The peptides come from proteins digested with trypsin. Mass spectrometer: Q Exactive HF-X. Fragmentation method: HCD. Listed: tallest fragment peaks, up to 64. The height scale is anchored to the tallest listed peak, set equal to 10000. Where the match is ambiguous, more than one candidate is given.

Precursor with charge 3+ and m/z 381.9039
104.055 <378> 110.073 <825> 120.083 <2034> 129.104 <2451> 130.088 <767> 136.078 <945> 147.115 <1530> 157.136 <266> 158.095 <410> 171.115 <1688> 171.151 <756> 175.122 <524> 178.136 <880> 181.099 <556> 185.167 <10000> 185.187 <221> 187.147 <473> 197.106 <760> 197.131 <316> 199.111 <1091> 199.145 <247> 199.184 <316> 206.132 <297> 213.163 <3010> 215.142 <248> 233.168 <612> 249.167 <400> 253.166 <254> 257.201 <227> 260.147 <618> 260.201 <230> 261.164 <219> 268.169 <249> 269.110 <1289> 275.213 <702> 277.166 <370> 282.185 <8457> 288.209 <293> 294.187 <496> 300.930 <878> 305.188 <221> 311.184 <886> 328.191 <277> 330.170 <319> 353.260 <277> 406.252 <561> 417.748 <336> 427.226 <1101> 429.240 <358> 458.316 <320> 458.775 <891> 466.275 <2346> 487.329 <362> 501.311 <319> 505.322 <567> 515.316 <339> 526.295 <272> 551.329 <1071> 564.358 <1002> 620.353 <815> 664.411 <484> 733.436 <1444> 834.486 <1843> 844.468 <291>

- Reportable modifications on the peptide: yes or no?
  No, none to report.

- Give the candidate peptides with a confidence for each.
  VLPTLDVMKK - 0.99

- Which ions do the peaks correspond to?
  immonium M 104.055; y1-18 129.104; y1-17 130.088; y1 147.115; a2 185.167; b2 213.163; y4(2+) 253.166; y2-18 257.201; y2 275.213; y8(3+) 311.184; int LDV 328.191; int TLD 330.170; y3 406.252; y7(2+) 417.748; int PTLD 427.226; int TLDV 429.240; y8(2+) 466.275; y4 505.322; int PTLDV 526.295; y5 620.353; y6 733.436; y7 834.486